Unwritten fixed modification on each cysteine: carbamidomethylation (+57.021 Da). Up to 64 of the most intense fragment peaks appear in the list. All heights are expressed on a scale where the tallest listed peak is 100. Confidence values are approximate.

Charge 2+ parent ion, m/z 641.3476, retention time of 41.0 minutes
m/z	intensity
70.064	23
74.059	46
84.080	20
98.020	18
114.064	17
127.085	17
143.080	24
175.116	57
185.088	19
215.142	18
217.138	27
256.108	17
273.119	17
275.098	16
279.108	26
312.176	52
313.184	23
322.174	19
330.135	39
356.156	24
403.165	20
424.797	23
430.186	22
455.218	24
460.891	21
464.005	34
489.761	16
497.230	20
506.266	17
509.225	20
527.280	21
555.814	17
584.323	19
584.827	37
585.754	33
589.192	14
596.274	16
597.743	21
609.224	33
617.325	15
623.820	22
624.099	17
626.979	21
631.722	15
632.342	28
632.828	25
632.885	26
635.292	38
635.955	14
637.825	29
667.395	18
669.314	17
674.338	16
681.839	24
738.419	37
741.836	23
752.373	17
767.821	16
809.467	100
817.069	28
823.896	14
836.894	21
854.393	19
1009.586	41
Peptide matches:
1. NGTTVAAELIHR, 99%
Elemental formula: C54H92N18O18
Intensity explained: 32%
Cleavages seen: 8 of 11
Source protein: Mitochondrial outer membrane protein porin 4 (L484_001184, W9T279)
Ion assignments:
- immonium T, 74.059
- y1, 175.116
- b3, 273.119
- y2, 312.176
- b4-H2O, 356.156
- b5-H2O, 455.218
- y10(2+), 555.814
- y11(2+), 584.323
- p-H2O(2+), 632.342
- p-NH3(2+), 632.828
- y5, 667.395
- y6, 738.419
- y7, 809.467
- y9, 1009.586

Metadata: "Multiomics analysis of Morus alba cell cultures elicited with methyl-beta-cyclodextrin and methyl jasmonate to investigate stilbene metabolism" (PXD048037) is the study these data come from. Sample species: Morus alba. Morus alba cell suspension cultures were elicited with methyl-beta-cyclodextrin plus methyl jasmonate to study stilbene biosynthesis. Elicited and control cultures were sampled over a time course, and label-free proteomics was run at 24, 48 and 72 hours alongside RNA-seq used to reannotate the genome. Conditions of this sample: material: suspension culture cells; extract: total protein, phenol extraction, tryptic digest. Protease: trypsin. Mass spectrometer: 6550 iFunnel Q-TOF LC/MS. Fragmentation method: CID.